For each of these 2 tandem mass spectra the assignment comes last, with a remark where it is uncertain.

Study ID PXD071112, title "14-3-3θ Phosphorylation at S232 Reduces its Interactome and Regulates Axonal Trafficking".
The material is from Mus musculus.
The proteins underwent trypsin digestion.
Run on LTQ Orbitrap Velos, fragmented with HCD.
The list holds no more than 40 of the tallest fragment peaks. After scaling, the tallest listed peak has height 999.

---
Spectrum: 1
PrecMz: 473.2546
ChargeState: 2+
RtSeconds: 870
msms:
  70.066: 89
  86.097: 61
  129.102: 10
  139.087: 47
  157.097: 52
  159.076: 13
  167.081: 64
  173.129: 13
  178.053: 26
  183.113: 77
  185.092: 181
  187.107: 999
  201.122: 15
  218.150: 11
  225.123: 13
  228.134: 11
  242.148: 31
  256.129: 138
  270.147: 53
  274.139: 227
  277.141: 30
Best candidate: unidentified

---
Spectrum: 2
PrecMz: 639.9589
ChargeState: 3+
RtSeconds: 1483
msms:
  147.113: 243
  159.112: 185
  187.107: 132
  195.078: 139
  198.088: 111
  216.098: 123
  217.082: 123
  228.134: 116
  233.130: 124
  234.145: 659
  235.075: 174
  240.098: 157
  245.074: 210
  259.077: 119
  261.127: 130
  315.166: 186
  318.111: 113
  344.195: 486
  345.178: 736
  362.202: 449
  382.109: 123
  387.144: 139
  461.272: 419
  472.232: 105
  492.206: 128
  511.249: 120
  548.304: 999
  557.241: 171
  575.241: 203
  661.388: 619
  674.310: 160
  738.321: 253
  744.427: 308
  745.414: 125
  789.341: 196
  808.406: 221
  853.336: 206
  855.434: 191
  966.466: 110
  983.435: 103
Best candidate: M(+31.99)SMKEVDEQM(+15.99)LSVQSK
Reliability: 45%
Other possibilities: MSM(+31.99)KEVDEQM(+15.99)LSVQSK (prob. 40%)
The site of the modification is ambiguous.
Peak labels (best match): 548.304 (y5), 345.178 (y3-NH3), 234.145 (y2), 661.388 (y6), 344.195 (y3-H2O), 362.202 (y3), 461.272 (y4), 744.427 (y7-CH4SO), 738.321 (b6), 147.113 (y1), 245.074 (int DE), 853.336 (b7), 315.166 (int SVQ), 159.112 (int SV-CO), 187.107 (int SV), 261.127 (int M(+15.99)L), 233.130 (int M(+15.99)L-CO), 217.082 (int DE-CO), 382.109 (b3), 216.098 (int QS), 228.134 (int VQ), 198.088 (int QS-H2O)